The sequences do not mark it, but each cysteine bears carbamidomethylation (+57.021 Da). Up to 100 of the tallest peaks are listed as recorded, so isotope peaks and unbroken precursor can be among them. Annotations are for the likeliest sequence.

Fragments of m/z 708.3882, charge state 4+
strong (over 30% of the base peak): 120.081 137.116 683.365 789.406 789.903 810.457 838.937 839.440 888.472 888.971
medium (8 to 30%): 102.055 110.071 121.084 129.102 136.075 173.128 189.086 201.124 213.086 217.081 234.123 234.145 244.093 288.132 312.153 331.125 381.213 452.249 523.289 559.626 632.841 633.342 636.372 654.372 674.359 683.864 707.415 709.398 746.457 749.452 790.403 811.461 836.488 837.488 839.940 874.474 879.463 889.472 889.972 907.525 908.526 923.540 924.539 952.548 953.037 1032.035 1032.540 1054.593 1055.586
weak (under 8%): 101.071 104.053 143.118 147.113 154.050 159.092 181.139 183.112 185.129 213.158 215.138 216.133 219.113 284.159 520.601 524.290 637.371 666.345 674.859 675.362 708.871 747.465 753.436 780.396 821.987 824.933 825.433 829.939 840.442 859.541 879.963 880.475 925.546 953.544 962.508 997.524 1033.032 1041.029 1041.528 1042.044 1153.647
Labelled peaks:
- y1, 147.11
- y2, 234.15
- y3, 381.21
- y4, 452.25
- y5, 523.29
- y6, 636.37
- y7, 749.45
- y8, 836.49
- y9, 907.53
- y10, 1054.59
- b12++, 632.84
- b13++, 683.37
- b15++, 789.41
- b16++, 838.94
- b16+++, 559.63
- b17++, 888.47
- b19++, 997.52
- y1-H2O, 129.10
- y2-H2O, 216.13
- b13-H2O++, 674.36
- b15-H2O++, 780.40
- b16-H2O++, 829.94
- b17-H2O++, 879.46
- b20-H2O++, 1032.04
- int(SI-CO), 173.13
- int(SI-H2O), 183.11
- int(AI), 185.13
- int(SI), 201.12
- int(PD), 213.09
- int(FA), 219.11
- int(PDV), 312.15
- imm(Q), 101.07
- imm(H), 110.07
- imm(F), 120.08
- imm(F) isotope, 121.08
- y5 isotope, 524.29
- b12++ isotope, 633.34
- y6 isotope, 637.37
- b13-H2O++ isotope, 674.86
- b13-H2O++ 2nd isotope, 675.36
- b13++ isotope, 683.86
- b15++ isotope, 789.90
- b15++ 2nd isotope, 790.40
- y8 isotope, 837.49
- b16++ isotope, 839.44
- b16++ 2nd isotope, 839.94
- b16++ 3rd isotope, 840.44
- b17-H2O++ isotope, 879.96
- b17++ isotope, 888.97
- b17++ 2nd isotope, 889.47
- b17++ 3rd isotope, 889.97
- y9 isotope, 908.53
- b20-H2O++ isotope, 1032.54
What it could be:
1) KRGIHSAIDASQTPDVVFASILAAFSK with an M+1 precursor (confidence 0.90)
Modifications: none | Matched intensity: 67% | Protein match: Adenylate kinase 2, mitochondrial (AK2, P54819) | Observed mass: 2829.524 Da (M+1 peak)

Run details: The sample under study is from Homo sapiens. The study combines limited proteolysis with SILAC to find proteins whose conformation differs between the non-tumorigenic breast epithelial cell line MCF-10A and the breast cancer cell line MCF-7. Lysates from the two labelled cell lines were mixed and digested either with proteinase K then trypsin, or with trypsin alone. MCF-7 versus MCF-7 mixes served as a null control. Recorded for this sample: material: cell lysate; method: SILAC, Q Exactive; silac pair: MCF-10A vs MCF-7. Proteolysis: trypsin. Peptides were fragmented with HCD.